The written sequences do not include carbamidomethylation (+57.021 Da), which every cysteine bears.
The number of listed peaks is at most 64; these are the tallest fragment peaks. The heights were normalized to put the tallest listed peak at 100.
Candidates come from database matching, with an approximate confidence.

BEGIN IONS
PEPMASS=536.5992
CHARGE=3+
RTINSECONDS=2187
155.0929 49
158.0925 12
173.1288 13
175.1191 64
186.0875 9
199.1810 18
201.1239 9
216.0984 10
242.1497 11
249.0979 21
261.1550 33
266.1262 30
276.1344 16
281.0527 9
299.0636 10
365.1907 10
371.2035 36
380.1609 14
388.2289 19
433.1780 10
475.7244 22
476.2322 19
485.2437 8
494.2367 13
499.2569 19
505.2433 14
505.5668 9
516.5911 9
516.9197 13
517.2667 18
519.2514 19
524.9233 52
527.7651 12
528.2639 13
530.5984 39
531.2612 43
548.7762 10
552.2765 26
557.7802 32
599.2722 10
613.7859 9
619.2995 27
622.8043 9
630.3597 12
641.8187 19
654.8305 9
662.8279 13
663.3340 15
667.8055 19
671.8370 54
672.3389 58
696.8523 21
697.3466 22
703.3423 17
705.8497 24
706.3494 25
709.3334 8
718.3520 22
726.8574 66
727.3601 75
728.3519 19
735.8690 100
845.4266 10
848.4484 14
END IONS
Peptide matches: no peptide assigned
Observed mass: 1606.776 Da

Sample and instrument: Material from Homo sapiens was analysed. The sample: strain: HEK293T; material: cells; genotype: overexpression of GFP-USF2; treatment: GFP-Trap pull-down (bait GFP-USF2); extract: GFP-Trap eluate. Peptides were generated by digestion with trypsin. These are HCD spectra acquired on Orbitrap Exploris 240.